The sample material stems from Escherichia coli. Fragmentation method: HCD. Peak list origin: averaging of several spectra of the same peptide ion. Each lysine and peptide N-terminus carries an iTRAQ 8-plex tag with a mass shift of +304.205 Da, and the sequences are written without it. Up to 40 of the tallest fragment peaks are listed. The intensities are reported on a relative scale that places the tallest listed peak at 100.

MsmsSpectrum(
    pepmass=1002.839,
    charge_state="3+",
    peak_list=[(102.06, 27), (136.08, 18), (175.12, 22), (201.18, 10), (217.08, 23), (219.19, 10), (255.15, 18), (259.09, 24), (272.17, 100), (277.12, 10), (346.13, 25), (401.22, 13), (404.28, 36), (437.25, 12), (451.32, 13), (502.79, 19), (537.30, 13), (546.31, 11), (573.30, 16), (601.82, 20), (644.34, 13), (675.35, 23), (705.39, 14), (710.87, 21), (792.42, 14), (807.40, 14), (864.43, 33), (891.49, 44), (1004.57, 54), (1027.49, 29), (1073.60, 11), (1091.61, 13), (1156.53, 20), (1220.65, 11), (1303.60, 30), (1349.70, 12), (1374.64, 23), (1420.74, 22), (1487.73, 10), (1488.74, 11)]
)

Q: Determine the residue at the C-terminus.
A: Arginine, symbol R.

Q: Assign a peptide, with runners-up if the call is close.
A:
1. VWDSVLSEEAVLAFEYGYATAEPR, 0.99

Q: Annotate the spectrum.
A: 272.17 [y2]; 1004.57 [b6]; 891.49 [b5]; 404.28 [b1]; 864.43 [y8]; 1303.60 [y11]; 1027.49 [y9]; 102.06 [E immonium]; 346.13 [SEE internal]; 259.09 [EE internal]; 1374.64 [y12]; 217.08 [SE internal]; 175.12 [y1]; 1420.74 [b10]; 1156.53 [y10]; 255.15 [y2-NH3]; 136.08 [Y immonium]; 573.30 [y5]; 792.42 [b4]; 705.39 [b3]; 807.40 [y7]; 401.22 [y3]; 1091.61 [b7]; 644.34 [y6]; 1349.70 [b9]; 1073.60 [b7-H2O]; 1488.74 [y13 isotope]; 1220.65 [b8]; 1487.73 [y13]; 277.12 [FE internal]

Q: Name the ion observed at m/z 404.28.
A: m/z 404.28, ion b1, the first residue (V), charge 1+.

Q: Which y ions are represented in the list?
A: y1, y2, y3, y5, y6, y7, y8, y9, y10, y11, y12 and y13.

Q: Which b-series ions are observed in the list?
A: b1, b3, b4, b5, b6, b7, b8, b9 and b10.